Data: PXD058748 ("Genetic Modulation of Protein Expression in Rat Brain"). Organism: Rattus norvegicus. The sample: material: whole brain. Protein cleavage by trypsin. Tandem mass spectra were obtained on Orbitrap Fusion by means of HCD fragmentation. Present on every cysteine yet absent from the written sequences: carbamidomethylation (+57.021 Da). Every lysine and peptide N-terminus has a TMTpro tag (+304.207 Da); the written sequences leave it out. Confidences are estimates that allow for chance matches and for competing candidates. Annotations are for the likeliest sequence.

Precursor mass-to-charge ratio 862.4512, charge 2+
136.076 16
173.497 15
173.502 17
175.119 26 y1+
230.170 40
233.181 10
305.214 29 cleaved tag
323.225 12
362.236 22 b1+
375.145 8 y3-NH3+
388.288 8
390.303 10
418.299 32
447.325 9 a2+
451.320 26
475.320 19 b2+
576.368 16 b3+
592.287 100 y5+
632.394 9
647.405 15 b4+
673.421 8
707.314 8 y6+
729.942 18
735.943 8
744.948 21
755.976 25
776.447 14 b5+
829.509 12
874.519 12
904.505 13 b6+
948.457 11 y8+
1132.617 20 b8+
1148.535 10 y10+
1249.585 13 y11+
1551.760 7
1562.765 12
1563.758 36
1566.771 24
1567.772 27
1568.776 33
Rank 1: GITAEQLDSLGCR
ID confidence: firm, 99%
Runners-up: none
PTMs: only the fixed ones; Chemical formula: C65[13C]7H123N19[15N]2O25S; Monoisotopic mass: 1722.8895 Da; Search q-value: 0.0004